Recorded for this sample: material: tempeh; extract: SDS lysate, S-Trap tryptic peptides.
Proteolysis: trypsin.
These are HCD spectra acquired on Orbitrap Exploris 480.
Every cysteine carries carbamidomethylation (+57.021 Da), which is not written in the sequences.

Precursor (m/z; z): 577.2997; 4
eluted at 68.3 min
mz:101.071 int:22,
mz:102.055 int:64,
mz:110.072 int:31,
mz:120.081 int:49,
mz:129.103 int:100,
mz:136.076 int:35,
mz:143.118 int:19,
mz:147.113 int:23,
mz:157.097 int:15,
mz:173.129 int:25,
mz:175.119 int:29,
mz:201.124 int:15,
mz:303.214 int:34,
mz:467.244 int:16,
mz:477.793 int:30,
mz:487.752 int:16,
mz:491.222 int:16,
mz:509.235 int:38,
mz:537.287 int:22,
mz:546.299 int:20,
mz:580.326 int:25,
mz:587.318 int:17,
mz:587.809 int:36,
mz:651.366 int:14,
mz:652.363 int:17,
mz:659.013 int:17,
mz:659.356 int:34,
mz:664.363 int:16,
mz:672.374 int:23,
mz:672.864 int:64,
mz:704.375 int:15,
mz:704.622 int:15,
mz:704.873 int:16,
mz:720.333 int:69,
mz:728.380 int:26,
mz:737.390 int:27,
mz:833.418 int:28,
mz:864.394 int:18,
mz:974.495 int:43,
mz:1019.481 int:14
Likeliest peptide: EHLEPNLEGLTVDEAIQN[Deamidated]KR (90%) or EHLEPNLEGLTVDEAIQ[Deamidated]NKR (10%)
These differ only in where the modification sits.
Precursor mass error: +6.4 ppm
Peak annotations for the leading candidate: immonium Q 101.071 | a1+ 102.055 | immonium H 110.072 | int TV-CO 173.129 | y1+ 175.119 | int TV 201.124 | y2+ 303.214 | y8++ 487.752 | b4-H2O+ 491.222 | b4+ 509.235 | y9++ 537.287 | y4+ 546.299 | y10++ 587.809 | y12++ 672.864 | b6+ 720.333 | y13-H2O++ 728.380 | y13++ 737.390 | b7+ 833.418 | y8+ 974.495 | b9+ 1019.481